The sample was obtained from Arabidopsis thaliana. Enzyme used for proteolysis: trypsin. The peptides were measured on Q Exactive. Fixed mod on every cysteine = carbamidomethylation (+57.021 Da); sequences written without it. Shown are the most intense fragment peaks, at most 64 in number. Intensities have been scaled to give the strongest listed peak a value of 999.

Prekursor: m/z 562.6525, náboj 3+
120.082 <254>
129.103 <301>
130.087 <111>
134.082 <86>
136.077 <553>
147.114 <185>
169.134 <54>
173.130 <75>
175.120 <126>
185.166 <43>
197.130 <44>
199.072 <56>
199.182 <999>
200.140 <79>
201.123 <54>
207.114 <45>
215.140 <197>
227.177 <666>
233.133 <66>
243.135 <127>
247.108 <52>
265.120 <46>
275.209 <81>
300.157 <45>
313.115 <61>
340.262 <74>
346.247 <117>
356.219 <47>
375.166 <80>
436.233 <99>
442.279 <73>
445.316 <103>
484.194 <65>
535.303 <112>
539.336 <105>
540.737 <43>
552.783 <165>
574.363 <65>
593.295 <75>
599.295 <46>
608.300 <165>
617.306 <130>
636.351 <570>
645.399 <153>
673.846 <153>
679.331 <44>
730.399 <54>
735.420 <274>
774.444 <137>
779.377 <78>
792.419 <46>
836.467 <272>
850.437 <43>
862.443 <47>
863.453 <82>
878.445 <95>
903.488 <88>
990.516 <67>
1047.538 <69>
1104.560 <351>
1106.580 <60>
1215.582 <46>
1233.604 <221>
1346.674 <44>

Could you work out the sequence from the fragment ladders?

Precursor: m/z 562.6525; charge: 3+; neutral mass: 1684.936 Da.

y series | from C-terminus | start H2O + H+ (19.018):
y1 147.114: +128.096 = K
y2 275.209: +128.095 = K
y3 346.247: +71.038 = A
y4 445.316: +99.069 = V
y5 574.363: +129.047 = E
y6 645.399: +71.036 = A
y7 774.444: +129.045 = E
y8 903.488: +129.044 = E
y9 990.516: +87.028 = S
y10 1047.538: +57.022 = G
y11 1104.560: +57.022 = G
y12 1233.604: +129.044 = E
MH+ exceeds the last y ion by 452.34, corresponding to an unassigned stretch

b series | from N-terminus | start H+ (1.007):
b2 227.177: +226.170 = a gap consistent with L/I + L/I
b3 340.262: +113.085 = L/I

Across the two ladders, b 340.262 to the complement of y 1233.604: 113.08 = L/I

That gives [gap 226.170]LLEGGSEEAEVAKK; these steps do not settle the rest. Each L may be isoleucine.

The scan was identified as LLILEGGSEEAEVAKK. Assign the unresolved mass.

Gap 226.170 -> LL (226.168)
Peptide mass: 1684.925 Da (calculated).

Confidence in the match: 99%
Identified fragments: y1 (147.114), y2 (275.209), y3 (346.247), y4 (445.316), y5 (574.363), y6 (645.399), y7 (774.444), y8 (903.488), y9 (990.516), y10 (1047.538), y11 (1104.560), y11(2+) (552.783), y12 (1233.604), y12(2+) (617.306), y13(2+) (673.846), b2 (227.177), b3 (340.262), y1-H2O (129.103), y1-NH3 (130.087), y12-H2O (1215.582), y12-H2O(2+) (608.300), a2 (199.182), int. AK (200.140), int. LE-CO (215.140), int. LE (243.135), int. LEG (300.157), int. ILE (356.219)